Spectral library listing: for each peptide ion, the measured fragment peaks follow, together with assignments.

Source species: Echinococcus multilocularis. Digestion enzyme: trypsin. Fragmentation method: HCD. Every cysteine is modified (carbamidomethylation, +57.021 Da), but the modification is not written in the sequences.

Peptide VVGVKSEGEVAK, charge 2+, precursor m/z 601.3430
84.081		40.62 K-17 immonium
86.097		13.71
110.072		13.10
129.102		100.00 y_1-18
130.086		22.95 y_1-17
136.076		9.28
147.113		41.65 y_1
157.097		9.13 int(VG)
171.149		74.61 a_2
173.128		13.62
175.119		11.02
185.092		9.38
199.144		36.45 b_2
200.141		6.84 y_2-18
201.123		7.76 y_2-17
218.150		35.55 y_2
256.166		46.26 b_3
302.634		8.11
317.219		9.61 y_3
327.240		17.74 a_4
355.234		7.21 b_4
413.707		5.37
424.229		15.36 y_8^2+
493.270		5.16 y_10-18^2+
502.277		32.32 y_10^2+
503.288		10.69
531.244		8.32
551.808		33.69 y_11^2+
630.310		10.53
632.326		9.36 y_6
687.339		9.30
701.346		12.78 y_7-18
719.357		47.78 y_7
786.398		11.07
826.409		5.83
847.451		41.85 y_8
857.444		6.81
885.467		16.47 b_9
985.533		5.29 y_10-18
1003.540		37.01 y_10
Probability correct: 99%

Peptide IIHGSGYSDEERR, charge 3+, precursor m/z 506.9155
110.072		100.00 H immonium
112.087		9.39 R-17 immonium
129.102		22.71
130.087		4.40
136.076		20.34 Y immonium
147.077		3.72
147.113		5.59
166.062		8.61
166.113		11.36 y_2^2+
167.094		5.35 int(HG-28)
175.119		34.38 y_1
193.097		4.13
195.088		19.65 int(HG)
199.181		27.00 a_2
216.312		4.65
216.339		10.86
230.636		6.73 y_3^2+
251.149		6.49 int(IH)
282.122		3.98 int(HGS)
295.156		15.91 y_4^2+
302.665		5.45
331.220		9.00 y_2
364.233		7.74 b_3
419.993		4.90
420.993		5.01
431.525		27.20 y_11^3+
474.728		3.73
549.745		11.30 y_9^2+
569.249		6.25 y_10-18^2+
572.278		3.85 y_4-17
578.255		62.45 y_10^2+
589.315		7.79
637.781		4.07 y_11-18^2+
638.272		4.17 y_11-17^2+
646.784		23.00 y_11^2+
672.367		3.75
687.303		5.41 y_5-17
704.262		7.67
774.340		5.62 y_6-17
999.393		4.52
Probability correct: 99%